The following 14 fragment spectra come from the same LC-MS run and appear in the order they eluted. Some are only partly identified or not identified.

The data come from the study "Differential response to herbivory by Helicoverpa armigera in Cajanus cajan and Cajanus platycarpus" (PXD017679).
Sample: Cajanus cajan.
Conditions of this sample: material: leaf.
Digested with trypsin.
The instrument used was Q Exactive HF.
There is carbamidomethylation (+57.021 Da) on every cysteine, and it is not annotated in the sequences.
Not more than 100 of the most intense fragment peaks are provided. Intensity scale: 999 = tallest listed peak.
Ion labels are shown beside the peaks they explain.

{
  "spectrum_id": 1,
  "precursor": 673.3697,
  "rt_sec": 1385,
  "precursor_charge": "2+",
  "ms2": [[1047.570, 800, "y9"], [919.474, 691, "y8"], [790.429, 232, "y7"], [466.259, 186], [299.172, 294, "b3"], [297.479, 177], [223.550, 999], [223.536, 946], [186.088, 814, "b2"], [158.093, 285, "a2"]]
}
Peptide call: NAIKEESEGKLK (good, 90%)
Molecular formula: C57H100N16O21
Error: -0.0 ppm

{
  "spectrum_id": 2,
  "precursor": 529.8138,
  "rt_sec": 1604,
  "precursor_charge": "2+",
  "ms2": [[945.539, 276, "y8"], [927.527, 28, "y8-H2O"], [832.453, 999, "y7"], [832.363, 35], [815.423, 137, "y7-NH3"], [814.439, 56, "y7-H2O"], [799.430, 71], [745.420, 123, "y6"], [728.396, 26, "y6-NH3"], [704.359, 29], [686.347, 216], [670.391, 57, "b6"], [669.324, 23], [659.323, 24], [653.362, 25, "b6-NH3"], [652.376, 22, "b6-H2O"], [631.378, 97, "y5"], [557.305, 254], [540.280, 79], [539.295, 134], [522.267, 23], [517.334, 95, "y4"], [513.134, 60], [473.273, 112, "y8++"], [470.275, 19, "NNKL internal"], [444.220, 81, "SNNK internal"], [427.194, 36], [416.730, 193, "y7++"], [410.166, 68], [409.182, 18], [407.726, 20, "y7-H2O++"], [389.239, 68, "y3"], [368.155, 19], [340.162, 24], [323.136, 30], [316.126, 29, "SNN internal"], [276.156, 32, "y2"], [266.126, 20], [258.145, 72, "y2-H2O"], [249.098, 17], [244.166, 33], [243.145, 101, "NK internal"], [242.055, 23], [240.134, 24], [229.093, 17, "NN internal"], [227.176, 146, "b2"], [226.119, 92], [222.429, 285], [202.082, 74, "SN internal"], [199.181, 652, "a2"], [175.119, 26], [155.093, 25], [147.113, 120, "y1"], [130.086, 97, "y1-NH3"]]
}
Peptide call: ILSNNKLEK (firm, 99%)
Molecular formula: C46H83N13O15
Error: -0.1 ppm
Protein match: FAD-binding PCMH-type domain-containing protein (KK1_015303, A0A151SYK3)

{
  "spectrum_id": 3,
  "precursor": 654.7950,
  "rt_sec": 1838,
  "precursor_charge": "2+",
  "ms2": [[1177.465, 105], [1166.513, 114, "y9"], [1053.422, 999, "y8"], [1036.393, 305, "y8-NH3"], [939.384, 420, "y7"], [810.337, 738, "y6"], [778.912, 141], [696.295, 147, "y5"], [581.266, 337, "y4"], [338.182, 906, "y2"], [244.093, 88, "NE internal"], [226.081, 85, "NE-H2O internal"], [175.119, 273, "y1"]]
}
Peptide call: AAINENDQDYR (firm, 99%)
Molecular formula: C53H81N17O22
Error: +0.9 ppm
Protein match: AP-1 complex subunit gamma (KK1_012465, A0A151TGJ8)

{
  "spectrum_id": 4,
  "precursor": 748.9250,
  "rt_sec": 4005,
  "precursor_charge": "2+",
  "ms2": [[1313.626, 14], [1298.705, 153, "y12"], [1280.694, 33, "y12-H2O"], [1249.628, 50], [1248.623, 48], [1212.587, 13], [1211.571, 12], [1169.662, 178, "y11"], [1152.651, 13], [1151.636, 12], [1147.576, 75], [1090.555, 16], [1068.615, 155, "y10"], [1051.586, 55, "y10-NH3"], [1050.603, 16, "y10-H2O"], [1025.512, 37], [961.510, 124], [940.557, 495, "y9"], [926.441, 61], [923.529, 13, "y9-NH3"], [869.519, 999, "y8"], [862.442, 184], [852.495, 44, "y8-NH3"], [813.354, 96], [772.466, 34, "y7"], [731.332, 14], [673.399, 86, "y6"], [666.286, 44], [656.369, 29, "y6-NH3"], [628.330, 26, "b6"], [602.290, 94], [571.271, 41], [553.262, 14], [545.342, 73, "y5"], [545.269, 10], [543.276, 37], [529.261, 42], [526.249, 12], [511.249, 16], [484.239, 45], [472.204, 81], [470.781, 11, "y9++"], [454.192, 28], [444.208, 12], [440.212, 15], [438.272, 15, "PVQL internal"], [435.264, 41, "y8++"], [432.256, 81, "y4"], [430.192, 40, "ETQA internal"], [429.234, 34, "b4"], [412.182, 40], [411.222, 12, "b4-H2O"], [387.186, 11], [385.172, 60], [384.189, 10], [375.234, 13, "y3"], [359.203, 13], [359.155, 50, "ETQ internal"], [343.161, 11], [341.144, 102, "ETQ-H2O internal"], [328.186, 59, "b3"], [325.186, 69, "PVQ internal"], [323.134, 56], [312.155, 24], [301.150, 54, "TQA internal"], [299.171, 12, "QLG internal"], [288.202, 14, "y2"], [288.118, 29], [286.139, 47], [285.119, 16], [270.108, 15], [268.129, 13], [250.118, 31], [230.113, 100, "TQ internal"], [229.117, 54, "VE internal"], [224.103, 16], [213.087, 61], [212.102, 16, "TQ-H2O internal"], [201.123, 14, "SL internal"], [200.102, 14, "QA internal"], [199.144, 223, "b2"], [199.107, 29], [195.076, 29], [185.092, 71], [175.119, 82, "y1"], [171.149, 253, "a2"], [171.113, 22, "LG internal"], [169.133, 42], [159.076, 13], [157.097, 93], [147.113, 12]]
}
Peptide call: VVETQAPVQLGSLR (firm, 99%)
Molecular formula: C65H113N19O21
Error: -0.3 ppm
Protein match: GDP-mannose 3,5-epimerase 2 (KK1_011074, A0A151TXQ6)
Looks chimeric with: SPTGEVIFGGETM(+15.99)R, charge 2, m/z 748.86; its peaks: b2 185.092, b3 286.139, b4 343.161, b5 472.204, b6 571.271, y6 666.286, y7 813.354, y8 926.441, y9 1025.512, y11 1211.571

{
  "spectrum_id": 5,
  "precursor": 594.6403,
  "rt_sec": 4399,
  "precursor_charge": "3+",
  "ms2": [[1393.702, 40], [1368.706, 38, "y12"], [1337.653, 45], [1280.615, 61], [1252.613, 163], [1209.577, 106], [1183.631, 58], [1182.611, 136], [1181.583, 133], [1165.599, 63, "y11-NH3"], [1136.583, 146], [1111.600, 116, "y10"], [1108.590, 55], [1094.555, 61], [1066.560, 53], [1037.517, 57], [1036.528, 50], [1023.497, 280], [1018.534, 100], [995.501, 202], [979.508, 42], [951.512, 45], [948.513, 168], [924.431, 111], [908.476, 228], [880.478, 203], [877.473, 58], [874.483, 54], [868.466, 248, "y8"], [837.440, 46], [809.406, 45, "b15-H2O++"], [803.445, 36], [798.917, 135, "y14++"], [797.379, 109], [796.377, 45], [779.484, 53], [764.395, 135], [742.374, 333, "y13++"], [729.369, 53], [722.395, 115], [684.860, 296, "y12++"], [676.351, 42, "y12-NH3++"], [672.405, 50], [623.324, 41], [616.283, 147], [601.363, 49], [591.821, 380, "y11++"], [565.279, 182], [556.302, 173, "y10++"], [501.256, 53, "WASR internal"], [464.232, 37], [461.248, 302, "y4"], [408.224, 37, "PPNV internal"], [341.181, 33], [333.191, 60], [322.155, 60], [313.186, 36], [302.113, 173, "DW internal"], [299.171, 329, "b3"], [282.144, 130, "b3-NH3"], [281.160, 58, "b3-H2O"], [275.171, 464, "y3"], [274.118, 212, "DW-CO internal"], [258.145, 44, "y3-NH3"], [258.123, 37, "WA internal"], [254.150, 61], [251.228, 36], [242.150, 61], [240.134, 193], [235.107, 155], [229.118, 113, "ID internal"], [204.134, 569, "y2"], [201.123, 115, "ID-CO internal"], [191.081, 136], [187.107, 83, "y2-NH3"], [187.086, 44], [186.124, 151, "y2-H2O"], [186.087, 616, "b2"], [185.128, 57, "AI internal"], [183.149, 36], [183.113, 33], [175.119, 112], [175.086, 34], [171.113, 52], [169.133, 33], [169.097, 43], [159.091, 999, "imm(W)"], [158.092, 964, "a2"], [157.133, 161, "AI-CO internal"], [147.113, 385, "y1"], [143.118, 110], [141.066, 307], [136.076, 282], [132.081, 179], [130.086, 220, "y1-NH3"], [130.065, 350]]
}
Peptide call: NAIDWASRPPNVWAGK (firm, 99%)
Molecular formula: C81H120N24O22
Error: -1.0 ppm
Protein match: NAD(P)H dehydrogenase (quinone) (KK1_015216, A0A151SY91)

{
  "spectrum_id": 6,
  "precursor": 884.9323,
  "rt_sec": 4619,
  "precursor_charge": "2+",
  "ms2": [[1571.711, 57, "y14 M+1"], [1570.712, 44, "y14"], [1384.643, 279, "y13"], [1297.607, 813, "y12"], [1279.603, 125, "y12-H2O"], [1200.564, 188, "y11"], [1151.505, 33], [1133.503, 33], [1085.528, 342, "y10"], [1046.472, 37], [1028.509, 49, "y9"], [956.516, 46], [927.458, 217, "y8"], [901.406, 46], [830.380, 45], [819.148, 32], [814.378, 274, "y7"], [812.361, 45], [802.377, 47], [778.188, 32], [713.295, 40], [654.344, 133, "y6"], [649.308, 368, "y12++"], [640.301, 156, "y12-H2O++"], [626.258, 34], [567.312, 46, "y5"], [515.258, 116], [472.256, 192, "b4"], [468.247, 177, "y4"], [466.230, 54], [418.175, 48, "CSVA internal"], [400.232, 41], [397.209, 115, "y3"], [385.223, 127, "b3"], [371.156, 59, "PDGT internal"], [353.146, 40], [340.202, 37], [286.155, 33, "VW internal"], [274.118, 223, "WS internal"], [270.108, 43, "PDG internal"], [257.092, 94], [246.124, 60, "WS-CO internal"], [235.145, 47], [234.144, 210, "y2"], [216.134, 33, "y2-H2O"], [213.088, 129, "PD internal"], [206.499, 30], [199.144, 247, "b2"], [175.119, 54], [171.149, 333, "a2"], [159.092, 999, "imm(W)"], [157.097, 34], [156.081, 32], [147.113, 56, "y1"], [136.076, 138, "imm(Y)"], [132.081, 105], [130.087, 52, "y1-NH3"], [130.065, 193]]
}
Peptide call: VVWSPDGTLCSVAYSK (firm, 99%)
Molecular formula: C79H121N19O25S
Error: -0.1 ppm
Protein match: Vegetative incompatibility protein HET-E-1 (KK1_001950, A0A151SLK8)

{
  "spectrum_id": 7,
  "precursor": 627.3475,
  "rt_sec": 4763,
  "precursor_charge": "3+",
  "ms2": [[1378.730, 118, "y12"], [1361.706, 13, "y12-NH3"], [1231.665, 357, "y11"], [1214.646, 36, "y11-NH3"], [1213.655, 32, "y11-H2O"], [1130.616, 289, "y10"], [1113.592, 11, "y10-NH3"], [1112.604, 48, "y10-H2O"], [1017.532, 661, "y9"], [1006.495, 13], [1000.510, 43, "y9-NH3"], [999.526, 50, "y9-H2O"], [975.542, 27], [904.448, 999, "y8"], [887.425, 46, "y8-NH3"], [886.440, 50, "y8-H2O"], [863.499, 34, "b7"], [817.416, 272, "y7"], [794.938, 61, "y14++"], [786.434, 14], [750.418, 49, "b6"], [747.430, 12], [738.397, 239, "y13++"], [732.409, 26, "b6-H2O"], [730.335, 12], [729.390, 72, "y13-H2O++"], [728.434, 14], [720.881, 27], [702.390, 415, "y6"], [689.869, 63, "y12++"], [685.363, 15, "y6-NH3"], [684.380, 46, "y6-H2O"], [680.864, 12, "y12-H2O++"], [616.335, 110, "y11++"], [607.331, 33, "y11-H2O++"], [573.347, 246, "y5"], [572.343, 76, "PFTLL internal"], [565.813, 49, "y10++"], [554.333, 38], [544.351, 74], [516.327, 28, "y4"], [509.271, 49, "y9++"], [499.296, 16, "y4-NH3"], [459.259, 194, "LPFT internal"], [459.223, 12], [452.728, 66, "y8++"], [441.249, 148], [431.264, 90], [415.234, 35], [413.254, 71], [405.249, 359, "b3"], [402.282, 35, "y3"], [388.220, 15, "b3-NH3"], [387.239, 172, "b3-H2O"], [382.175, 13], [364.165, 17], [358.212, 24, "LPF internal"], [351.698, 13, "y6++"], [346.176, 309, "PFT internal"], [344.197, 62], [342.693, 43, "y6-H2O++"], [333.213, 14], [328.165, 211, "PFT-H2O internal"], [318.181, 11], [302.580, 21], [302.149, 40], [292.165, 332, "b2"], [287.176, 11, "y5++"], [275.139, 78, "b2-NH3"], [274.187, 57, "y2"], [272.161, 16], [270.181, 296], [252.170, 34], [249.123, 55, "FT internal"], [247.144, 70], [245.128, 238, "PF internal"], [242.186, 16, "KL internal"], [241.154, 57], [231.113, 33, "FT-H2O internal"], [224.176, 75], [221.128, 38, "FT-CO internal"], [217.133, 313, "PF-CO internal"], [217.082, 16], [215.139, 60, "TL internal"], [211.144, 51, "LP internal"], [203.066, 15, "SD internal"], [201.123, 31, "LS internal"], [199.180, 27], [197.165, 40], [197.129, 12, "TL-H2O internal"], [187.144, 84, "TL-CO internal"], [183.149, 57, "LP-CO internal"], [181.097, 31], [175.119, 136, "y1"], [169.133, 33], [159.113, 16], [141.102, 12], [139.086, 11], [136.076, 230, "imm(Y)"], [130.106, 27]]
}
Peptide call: YKLPFTLLSDEGNKVR (firm, 99%)
Molecular formula: C86H138N22O25
Error: +0.2 ppm
Protein match: Peroxiredoxin Q, chloroplastic (KK1_004085, A0A151SSQ1)

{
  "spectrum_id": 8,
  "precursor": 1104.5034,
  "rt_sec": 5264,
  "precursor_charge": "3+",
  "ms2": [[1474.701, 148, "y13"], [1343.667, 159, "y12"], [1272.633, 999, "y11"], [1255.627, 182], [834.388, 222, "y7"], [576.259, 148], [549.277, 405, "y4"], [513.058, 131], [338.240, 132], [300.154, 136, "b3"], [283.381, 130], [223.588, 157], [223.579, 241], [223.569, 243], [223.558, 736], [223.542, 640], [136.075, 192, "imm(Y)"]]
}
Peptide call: VEASNPNDMTGETGTLGYMAPEVLNGNPYNR (tentative, 60%)

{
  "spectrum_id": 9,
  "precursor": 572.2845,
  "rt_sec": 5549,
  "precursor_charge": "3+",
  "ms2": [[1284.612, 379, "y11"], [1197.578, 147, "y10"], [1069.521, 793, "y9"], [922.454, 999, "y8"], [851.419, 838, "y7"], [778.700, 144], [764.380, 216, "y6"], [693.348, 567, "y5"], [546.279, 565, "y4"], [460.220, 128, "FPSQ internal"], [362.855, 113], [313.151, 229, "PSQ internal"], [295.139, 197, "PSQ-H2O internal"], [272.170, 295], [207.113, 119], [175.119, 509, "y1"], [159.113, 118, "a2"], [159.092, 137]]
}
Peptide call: VSFPSQFASAFSFHR (firm, 99%)
Molecular formula: C81H111N21O21
Error: +3.1 ppm
Protein match: Basic 7S globulin (KK1_007338, A0A151U5Z8)

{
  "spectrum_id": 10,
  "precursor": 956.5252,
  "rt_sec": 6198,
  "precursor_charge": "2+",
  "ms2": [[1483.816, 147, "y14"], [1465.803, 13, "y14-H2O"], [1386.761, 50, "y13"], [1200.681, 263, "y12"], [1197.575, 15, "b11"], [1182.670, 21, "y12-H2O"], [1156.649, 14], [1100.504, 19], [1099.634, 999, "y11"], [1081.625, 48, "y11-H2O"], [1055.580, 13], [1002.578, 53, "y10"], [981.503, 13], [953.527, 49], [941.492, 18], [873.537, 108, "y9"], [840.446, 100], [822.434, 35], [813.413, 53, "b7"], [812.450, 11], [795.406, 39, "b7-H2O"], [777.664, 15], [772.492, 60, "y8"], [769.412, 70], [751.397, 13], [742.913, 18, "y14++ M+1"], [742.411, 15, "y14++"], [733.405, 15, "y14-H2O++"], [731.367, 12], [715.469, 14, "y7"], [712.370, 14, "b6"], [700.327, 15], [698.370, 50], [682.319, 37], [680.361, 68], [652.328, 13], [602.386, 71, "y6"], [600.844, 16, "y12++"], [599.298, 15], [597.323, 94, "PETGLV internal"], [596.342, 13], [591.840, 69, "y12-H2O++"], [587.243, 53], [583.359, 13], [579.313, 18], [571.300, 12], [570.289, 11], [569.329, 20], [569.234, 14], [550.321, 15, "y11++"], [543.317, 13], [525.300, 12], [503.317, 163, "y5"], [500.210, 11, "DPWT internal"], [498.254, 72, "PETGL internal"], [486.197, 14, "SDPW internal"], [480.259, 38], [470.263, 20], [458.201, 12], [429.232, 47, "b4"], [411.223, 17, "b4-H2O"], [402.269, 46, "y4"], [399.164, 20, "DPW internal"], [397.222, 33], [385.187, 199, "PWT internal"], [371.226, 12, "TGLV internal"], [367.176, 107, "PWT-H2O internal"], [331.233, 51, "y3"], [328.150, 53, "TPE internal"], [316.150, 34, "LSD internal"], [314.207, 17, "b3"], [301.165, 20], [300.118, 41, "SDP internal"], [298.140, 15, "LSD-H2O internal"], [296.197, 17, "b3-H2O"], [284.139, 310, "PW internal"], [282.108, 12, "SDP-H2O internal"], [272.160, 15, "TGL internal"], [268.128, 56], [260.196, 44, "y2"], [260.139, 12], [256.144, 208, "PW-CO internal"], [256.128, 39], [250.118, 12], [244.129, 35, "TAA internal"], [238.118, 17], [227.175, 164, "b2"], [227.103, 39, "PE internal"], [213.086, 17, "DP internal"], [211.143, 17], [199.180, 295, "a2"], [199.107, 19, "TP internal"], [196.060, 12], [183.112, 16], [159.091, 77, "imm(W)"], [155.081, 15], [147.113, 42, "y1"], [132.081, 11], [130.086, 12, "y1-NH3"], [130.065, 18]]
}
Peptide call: LLSDPWTPETGLVTAALK (firm, 99%)
Molecular formula: C88H142N20O27
Error: +0.3 ppm
Protein match: Long-chain-fatty-acid--CoA ligase 3 (KK1_032762, A0A151RSX1)

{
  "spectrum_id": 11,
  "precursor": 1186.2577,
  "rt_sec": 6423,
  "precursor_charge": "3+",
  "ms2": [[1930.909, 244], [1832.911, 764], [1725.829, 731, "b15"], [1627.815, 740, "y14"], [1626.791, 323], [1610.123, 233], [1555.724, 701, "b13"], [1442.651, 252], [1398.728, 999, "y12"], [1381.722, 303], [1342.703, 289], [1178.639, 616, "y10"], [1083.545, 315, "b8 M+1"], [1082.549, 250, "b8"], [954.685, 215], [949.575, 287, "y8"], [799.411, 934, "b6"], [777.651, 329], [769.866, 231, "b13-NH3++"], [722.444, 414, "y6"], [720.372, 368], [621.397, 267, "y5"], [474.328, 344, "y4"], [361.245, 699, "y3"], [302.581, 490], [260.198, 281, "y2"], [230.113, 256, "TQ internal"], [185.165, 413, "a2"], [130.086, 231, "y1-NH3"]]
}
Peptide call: IVDEWRPWSSNGQVAGFTQGYDNNLTFLTIK (good, 90%)
Molecular formula: C162H238N42O49
Error: +2.5 ppm
Protein match: Serine carboxypeptidase-like 20 (KK1_024431, A0A151SFI8)

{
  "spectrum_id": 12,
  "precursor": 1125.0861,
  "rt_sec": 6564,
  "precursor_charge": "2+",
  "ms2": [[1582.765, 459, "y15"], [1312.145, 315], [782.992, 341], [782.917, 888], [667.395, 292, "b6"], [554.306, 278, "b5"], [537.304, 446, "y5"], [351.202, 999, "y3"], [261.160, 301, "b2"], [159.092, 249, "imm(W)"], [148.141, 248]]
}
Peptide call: IFVHGLGWDATAETLTSVFGK (good, 90%)
Molecular formula: C105H157N25O30
Error: +2.1 ppm
Protein match: RNA-binding protein C660.15 family (KK1_005828, A0A151U1K8)

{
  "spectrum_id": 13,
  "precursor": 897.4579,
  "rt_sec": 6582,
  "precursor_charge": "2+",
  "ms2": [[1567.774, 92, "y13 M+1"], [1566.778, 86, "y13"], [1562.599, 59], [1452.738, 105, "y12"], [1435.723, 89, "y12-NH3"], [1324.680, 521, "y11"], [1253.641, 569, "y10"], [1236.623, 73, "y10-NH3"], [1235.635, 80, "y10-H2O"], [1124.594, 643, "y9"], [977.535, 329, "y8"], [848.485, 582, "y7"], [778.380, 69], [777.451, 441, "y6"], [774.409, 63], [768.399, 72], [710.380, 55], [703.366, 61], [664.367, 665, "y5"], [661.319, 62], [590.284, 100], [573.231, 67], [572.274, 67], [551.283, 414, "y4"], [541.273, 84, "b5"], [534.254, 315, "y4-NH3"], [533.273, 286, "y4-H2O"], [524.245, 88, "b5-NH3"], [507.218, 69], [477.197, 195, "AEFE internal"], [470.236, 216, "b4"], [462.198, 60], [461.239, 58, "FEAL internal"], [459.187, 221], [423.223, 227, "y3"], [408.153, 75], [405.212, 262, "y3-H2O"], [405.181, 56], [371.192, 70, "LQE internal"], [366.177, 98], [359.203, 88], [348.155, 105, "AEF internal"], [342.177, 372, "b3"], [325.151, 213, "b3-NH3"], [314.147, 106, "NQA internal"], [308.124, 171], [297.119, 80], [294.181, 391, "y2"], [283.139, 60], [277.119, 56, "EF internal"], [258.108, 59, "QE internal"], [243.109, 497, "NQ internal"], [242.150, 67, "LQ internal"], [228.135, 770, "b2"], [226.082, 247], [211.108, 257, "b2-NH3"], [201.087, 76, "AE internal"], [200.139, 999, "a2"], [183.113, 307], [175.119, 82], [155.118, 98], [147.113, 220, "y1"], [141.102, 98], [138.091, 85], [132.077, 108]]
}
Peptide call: NLNQAEFEALLQEFK (firm, 99%)
Molecular formula: C81H124N20O26
Error: +0.9 ppm
Protein match: magnesium-protoporphyrin IX monomethyl ester (oxidative) cyclase (KK1_018640, A0A151TAJ7)

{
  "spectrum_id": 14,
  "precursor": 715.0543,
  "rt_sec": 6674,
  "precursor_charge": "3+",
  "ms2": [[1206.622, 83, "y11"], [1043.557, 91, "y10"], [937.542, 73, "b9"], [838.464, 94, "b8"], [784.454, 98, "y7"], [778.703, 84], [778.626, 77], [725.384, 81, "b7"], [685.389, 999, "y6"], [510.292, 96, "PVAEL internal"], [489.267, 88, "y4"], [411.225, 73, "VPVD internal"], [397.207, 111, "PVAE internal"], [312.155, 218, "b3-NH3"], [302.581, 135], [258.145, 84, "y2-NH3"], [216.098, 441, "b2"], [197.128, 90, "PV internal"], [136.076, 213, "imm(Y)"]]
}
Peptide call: TNIPVAELVYGAMVPVDVQK (good, 90%)
Molecular formula: C97H159N23O29S
Error: +0.7 ppm
Protein match: 97 kDa heat shock protein (KK1_000392, A0A151SHH7)